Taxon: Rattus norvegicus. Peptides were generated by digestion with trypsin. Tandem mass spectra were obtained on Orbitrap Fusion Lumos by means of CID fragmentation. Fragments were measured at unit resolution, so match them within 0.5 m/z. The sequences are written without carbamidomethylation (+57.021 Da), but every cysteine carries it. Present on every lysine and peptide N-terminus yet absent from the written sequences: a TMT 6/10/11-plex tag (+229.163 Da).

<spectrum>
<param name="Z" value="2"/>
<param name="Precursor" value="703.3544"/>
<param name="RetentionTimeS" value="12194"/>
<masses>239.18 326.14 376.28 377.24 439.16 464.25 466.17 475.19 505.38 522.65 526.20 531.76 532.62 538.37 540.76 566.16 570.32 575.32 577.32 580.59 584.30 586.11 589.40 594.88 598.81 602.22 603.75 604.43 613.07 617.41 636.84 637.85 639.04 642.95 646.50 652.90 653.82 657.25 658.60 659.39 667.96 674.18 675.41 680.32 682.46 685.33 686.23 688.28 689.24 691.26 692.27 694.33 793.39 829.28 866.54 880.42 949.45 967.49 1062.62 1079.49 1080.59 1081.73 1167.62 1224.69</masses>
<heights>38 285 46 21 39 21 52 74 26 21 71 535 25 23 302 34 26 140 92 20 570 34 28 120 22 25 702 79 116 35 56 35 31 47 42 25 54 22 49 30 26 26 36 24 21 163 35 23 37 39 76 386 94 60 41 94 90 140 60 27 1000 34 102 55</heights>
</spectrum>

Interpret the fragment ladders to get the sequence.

The precursor is at m/z 703.3544, its charge is 2+, and its neutral mass is 1404.694 Da.

For the y series, read from the C-terminus and start from water plus a proton (19.018):
y2 239.18: +220.16 = a gap consistent with G + Y
y3 326.14: +86.96 = S
y4 439.16: +113.02 = L/I
y5 526.20: +87.04 = S
y6 613.07: +86.87 = S
y8 829.28: +216.21 = a gap consistent with D + T, or E + S
From the last y ion up to MH+: 576.42 = unidentified residues

The b ladder begins at 1.007 (a proton) and is read from the N-terminus:
b1 377.24: +376.23 = F with the terminal +229.16
b2 464.25: +87.01 = S
b3 577.32: +113.07 = L/I
b4 692.27: +114.95 = D
b5 793.39: +101.12 = T
b6 880.42: +87.03 = S
b7 967.49: +87.07 = S
b8 1080.59: +113.10 = L/I
b9 1167.62: +87.03 = S
b10 1224.69: +57.07 = G
Delta (MH+ - H2O - last b): 163.00 = Y

The peptide matched here is FSIDTSSISGY; its mass is calculated as 1404.698 Da. The ladders do not distinguish L from I.

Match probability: 0.99
Fragment matches: 239.18 -> y2; 326.14 -> y3; 439.16 -> y4; 526.20 -> y5; 613.07 -> y6; 829.28 -> y8; 377.24 -> b1; 464.25 -> b2; 577.32 -> b3; 692.27 -> b4; 793.39 -> b5; 880.42 -> b6; 967.49 -> b7; 1080.59 -> b8; 1167.62 -> b9; 1224.69 -> b10; 949.45 -> b7-H2O; 1062.62 -> b8-H2O; 694.33 -> parent-H2O(2+); 1081.73 -> b8 isotope